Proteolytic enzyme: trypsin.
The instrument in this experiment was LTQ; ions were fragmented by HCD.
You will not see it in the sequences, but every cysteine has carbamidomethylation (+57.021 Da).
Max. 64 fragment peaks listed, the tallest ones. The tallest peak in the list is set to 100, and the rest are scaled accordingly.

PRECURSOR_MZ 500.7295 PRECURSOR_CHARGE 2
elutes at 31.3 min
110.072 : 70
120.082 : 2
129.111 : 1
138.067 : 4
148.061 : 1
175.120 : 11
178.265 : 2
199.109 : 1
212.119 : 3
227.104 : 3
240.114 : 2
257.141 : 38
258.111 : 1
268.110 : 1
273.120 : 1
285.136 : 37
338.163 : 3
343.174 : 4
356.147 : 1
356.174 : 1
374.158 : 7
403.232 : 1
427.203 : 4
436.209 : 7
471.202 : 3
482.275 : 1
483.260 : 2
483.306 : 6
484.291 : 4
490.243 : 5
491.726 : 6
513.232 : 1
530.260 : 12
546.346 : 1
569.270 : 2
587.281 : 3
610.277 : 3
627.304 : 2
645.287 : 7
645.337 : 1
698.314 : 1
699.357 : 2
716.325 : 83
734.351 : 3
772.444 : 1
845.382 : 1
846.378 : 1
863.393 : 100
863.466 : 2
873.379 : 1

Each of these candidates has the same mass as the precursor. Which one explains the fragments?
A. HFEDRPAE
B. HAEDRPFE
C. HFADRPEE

The peptide is HFADRPEE (C). b and y ions with a match: 6 for A, 3 for B and 11 for C.

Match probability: 0.99
Assignments: immonium H at 110.07; immonium F at 120.08; y1 at 148.06; int PE-CO at 199.11; int PE at 227.10; a2 at 257.14; b2 at 285.14; b3-H2O at 338.16; int ADR at 343.17; y3-H2O at 356.15; b3 at 356.17; y3 at 374.16; b7++ at 427.20; b4 at 471.20; int FADR at 490.24; precursor-H2O++ at 491.73; y4-NH3 at 513.23; y4 at 530.26; b5-NH3 at 610.28; b5 at 627.30; y5 at 645.29; y6-H2O at 698.31; y6 at 716.33; y7-H2O at 845.38; y7 at 863.39